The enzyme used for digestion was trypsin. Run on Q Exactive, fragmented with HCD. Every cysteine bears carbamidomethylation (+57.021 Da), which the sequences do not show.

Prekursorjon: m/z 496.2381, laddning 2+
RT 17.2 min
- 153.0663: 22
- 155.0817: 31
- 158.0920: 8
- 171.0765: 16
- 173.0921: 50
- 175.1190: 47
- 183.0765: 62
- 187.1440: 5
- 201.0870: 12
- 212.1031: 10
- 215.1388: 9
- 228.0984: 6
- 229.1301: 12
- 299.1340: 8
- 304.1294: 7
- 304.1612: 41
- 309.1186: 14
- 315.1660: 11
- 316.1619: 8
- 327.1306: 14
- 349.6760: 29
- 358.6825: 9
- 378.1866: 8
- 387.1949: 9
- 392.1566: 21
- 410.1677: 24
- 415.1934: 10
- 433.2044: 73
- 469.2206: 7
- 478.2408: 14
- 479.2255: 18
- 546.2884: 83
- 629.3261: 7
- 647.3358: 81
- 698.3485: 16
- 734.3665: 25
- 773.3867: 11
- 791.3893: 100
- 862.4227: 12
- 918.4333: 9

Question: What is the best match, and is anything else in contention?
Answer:
* EAGSTLEER: 99%

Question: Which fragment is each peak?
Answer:
- y1-NH3, 158.0920
- a2, 173.0921
- y1, 175.1190
- b2-H2O, 183.0765
- internal TL-CO, 187.1440
- b2, 201.0870
- internal TL, 215.1388
- y2, 304.1612
- y5-H2O 2+, 315.1660
- b4-H2O, 327.1306
- y6-H2O 2+, 358.6825
- y7-H2O 2+, 387.1949
- y3-H2O, 415.1934
- y3, 433.2044
- y4, 546.2884
- y5-H2O, 629.3261
- y5, 647.3358
- y6, 734.3665
- y7, 791.3893
- y8, 862.4227

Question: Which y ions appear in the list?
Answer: y1, y2, y3, y4, y5, y6, y7 and y8.

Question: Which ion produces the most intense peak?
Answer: That's y7 at m/z 791.3893, in other words the last 7 residues (GSTLEER), charge 1+.

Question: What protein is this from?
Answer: PLD phosphodiesterase domain-containing protein (aq_1852, O67704), residues 372 to 380.

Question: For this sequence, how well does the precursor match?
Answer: Calculation gives m/z 496.2382, hence an error of -0.2 ppm.